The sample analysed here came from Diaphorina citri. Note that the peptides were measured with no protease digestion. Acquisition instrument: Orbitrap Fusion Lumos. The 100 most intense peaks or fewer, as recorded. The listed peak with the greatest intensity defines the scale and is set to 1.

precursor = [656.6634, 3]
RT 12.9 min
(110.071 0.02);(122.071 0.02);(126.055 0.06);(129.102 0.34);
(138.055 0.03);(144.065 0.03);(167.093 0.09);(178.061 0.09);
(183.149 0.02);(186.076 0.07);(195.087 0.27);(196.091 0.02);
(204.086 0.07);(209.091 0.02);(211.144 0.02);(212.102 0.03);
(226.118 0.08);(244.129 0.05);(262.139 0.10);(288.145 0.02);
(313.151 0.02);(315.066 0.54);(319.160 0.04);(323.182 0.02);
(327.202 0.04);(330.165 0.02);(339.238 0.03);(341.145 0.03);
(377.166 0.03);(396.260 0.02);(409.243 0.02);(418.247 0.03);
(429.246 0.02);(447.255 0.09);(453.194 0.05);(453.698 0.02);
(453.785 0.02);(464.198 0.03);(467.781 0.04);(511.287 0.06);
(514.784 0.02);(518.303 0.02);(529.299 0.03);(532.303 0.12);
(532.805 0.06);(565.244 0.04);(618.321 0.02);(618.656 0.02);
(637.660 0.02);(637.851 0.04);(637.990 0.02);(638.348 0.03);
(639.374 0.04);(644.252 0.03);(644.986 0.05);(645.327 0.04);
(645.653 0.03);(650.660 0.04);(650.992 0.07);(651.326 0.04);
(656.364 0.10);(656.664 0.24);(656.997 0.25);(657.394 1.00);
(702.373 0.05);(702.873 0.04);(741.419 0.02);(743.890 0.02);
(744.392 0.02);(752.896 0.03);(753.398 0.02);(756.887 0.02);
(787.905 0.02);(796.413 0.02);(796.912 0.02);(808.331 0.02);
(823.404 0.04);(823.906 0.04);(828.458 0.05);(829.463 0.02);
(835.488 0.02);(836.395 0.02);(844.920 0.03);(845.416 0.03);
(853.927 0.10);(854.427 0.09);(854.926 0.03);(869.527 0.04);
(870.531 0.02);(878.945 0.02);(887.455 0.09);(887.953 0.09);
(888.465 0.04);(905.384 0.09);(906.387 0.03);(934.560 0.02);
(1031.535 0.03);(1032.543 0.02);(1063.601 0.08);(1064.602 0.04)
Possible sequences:
- GHKVRKEVEPNETSDKD, probability 99%
Monoisotopic mass: 1966.9708 Da
Precursor mass error: -1.2 ppm
Share of listed intensity explained: 46%
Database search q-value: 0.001
Neutral mass: 1966.968 Da
Order taken from the database: V4-E7, K16-D17
Annotation: 110.071 is imm(H), 167.093 is a2+, 195.087 is b2+, 196.091 is b2+ iso1, 212.102 is PN internal, 244.129 is y2-H2O+, 262.139 is y2+, 323.182 is b3+, 341.145 is EPN internal, 377.166 is y3+, 409.243 is b7-H2O++, 418.247 is b7++, 453.194 is y8++, 453.698 is y8++ iso1, 464.198 is y4+, 467.781 is b8++, 532.303 is b9++, 532.805 is b9++ iso1, 565.244 is y5+, 637.660 is y16+++, 637.851 is b11++, 637.990 is y16+++ iso1, 638.348 is b11++ iso1, 644.252 is PNETSD internal, 650.660 is prec-H2O+++, 650.992 is prec-NH3+++, 651.326 is prec-NH3+++ iso1, 656.664 is prec+++, 656.997 is prec+++ iso1, 702.373 is b12++, 702.873 is b12++ iso1, 743.890 is b13-H2O++, 744.392 is b13-H2O++ iso1, 752.896 is b13++, 753.398 is b13++ iso1, 787.905 is b14-NH3++, 796.413 is b14++, 796.912 is b14++ iso1, 808.331 is y7+, 823.404 is y14++, 823.906 is y14++ iso1, 835.488 is b7+, 844.920 is b15-H2O++, 845.416 is b15-H2O++ iso1, 853.927 is b15++, 854.427 is b15++ iso1, 854.926 is b15++ iso2, 878.945 is y15-NH3++, 887.455 is y15++, 887.953 is y15++ iso1, 905.384 is y8+, 906.387 is y8+ iso1, 934.560 is b8+, 1063.601 is b9+, 1064.602 is b9+ iso1